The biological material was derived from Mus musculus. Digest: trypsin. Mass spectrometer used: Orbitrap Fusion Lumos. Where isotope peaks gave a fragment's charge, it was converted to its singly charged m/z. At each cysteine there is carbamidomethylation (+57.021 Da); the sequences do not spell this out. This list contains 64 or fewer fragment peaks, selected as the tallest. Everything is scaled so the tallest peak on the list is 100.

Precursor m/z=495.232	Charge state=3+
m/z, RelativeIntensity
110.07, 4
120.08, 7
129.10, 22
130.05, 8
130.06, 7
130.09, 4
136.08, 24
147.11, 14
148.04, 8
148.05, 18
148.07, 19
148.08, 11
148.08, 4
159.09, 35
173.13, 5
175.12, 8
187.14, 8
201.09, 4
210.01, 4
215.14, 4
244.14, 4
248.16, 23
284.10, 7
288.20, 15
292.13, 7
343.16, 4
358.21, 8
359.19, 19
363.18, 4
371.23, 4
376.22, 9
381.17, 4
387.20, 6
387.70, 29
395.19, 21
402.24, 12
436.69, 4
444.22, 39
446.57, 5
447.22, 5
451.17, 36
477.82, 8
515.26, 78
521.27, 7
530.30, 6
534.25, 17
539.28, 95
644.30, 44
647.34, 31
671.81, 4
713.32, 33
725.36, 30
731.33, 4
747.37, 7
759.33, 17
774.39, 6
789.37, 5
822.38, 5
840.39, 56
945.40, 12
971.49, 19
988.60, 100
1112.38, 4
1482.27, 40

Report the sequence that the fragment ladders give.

The precursor has m/z 495.232 and charge 3+, which gives a neutral mass of 1482.674 Da.

The y series goes from the C-terminus, and its starting value is water plus a proton (19.018):
y1 147.11: +128.09 = K
y2 248.16: +101.05 = T
y3 376.22: +128.06 = Q
y4 539.28: +163.06 = Y
y5 725.36: +186.08 = W
y6 840.39: +115.03 = a gap consistent with D
Going from the last y ion to the whole peptide (MH+): 643.29 = a stretch of undetermined residues

Reading the b ions from the N-terminus, with a proton (1.007) as the start:
b 444.22: +443.21 = a stretch of undetermined residues
b 515.26: +71.04 = A
b 644.30: +129.04 = E
b 759.33: +115.03 = a gap consistent with D
b 945.40: +186.07 = W

That gives [443.21]AE[115.03]WYQTK; these steps do not settle the rest.

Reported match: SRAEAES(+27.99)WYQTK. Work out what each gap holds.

The gap of 443.21 is SRAE, calculated 443.213.
The gap of 115.03 is S(+27.99), calculated 115.027.
The whole peptide comes to 1482.674 Da, against 1482.674 measured.

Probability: 90%
Marked peaks:
- 147.11: y1
- 248.16: y2
- 376.22: y3
- 539.28: y4
- 725.36: y5
- 363.18: y5²⁺
- 840.39: y6
- 444.22: b4
- 515.26: b5
- 644.30: b6
- 759.33: b7
- 945.40: b8
- 129.10: y1-H2O
- 130.09: y1-NH3
- 358.21: y3-H2O
- 359.19: y3-NH3
- 521.27: y4-H2O
- 822.38: y6-H2O
- 731.33: a7
- 201.09: int AE
- 292.13: int YQ
- 136.08: Y immonium
- 159.09: W immonium